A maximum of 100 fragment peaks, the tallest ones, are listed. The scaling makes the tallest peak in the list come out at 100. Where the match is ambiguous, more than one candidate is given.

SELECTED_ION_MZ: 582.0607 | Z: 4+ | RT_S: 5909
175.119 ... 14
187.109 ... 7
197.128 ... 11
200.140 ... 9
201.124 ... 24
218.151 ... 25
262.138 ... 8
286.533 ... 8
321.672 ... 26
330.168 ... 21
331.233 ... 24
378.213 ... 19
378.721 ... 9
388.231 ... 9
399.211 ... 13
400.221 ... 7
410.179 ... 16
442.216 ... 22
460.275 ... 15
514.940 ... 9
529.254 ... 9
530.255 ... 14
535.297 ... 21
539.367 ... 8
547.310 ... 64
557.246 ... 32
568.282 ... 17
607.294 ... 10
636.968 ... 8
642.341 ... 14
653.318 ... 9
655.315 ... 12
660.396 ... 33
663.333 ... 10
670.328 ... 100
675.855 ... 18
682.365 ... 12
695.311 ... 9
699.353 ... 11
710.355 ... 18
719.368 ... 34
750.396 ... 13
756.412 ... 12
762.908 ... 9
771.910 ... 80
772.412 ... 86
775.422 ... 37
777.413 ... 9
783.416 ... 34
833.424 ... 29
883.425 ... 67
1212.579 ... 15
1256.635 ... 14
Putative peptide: SGQHFLIPQRADSLDLSELAK
Assignment confidence: very strong
Modifications: none; Calculated mass: 2324.2125 Da; Intensity explained: 66%; Bond coverage: 12 of 20; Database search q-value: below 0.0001; Neutral mass: 2324.214 Da; Order not shown by the fragments: S1-H4, P8-D12, A20-K21
Annotated peaks: 218.151 y2, 331.233 y3, 460.275 y4, 547.310 y5, 660.396 y6, 775.422 y7, 771.910 y14++, 514.940 y14+++, 410.179 b4, 557.246 b5, 670.328 b6, 783.416 b7, 675.855 b12++, 719.368 b13++, 833.424 b15++, 200.140 y2-H2O, 201.124 y2-NH3, 762.908 y14-H2O++, 710.355 b13-H2O++, 529.254 a5, 642.341 a6, 330.168 internal LSE, 568.282 internal PQRAD, 655.315 internal PQRADS, 772.412 y14++ M+1

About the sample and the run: Source organism: Mus musculus. Proteolytic enzyme: trypsin. Run on Orbitrap Exploris 480, fragmented with HCD.